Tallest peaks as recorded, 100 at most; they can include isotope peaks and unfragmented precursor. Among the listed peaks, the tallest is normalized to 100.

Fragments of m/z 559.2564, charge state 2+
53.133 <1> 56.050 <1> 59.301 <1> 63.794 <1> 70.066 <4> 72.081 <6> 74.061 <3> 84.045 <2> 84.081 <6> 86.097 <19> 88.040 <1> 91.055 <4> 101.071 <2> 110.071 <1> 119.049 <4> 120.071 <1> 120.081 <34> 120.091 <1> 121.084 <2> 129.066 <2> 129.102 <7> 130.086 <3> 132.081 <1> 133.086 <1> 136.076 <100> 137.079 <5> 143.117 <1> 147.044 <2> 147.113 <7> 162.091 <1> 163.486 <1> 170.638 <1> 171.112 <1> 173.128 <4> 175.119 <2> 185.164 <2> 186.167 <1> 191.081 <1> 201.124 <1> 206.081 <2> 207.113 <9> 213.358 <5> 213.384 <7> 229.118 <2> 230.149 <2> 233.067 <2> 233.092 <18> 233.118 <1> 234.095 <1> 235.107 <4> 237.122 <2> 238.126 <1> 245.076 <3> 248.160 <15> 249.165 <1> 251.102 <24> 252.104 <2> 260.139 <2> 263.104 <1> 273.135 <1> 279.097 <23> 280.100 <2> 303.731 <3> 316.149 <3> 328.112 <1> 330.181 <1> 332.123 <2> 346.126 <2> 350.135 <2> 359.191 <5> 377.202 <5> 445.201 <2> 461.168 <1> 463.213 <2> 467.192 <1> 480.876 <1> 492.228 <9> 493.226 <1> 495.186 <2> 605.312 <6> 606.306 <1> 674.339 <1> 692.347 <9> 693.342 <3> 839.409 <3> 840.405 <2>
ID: YDFSIDETK
Confidence in the match: 0.99
Formula: C50H72N10O19 | Precursor error: +0.6 ppm | Protein's organism: Fructobacillus tropaeoli | Precursor neutral mass: 1116.498 Da | Order taken from the database: Y1-D2
Peak labels:
- imm T, 74.061
- imm E-18, 84.045
- imm K-17, 84.081
- imm L/I, 86.097
- imm D, 88.040
- imm F, 120.081
- imm F M+1, 121.084
- y1-18, 129.102
- y1-17, 130.086
- imm Y, 136.076
- imm Y M+1, 137.079
- y1, 147.113
- int. SI-28, 173.128
- int. SI, 201.124
- int. FS-28, 207.113
- int. ID, 229.118
- y2-18, 230.149
- int. FS, 235.107
- int. DE, 245.076
- y2, 248.160
- y2 M+1, 249.165
- a2, 251.102
- a2 M+1, 252.104
- int. DF, 263.104
- b2, 279.097
- b2 M+1, 280.100
- int. SID, 316.149
- int. DET-18, 328.112
- int. DFS-18, 332.123
- int. DET, 346.126
- int. DFS, 350.135
- y3-18, 359.191
- y3, 377.202
- y4, 492.228
- b4-18, 495.186
- y5, 605.312
- y6-18, 674.339
- y6, 692.347
- y7, 839.409
- y7 M+1, 840.405

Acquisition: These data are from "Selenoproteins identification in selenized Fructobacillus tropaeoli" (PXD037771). The origin of the sample is Fructobacillus tropaeoli. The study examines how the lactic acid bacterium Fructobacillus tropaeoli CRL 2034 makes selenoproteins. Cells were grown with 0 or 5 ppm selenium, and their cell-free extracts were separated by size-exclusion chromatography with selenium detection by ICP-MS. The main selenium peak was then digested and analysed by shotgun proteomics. The protease used was trypsin. Peptides were fragmented with HCD and the spectra were recorded on Q Exactive HF.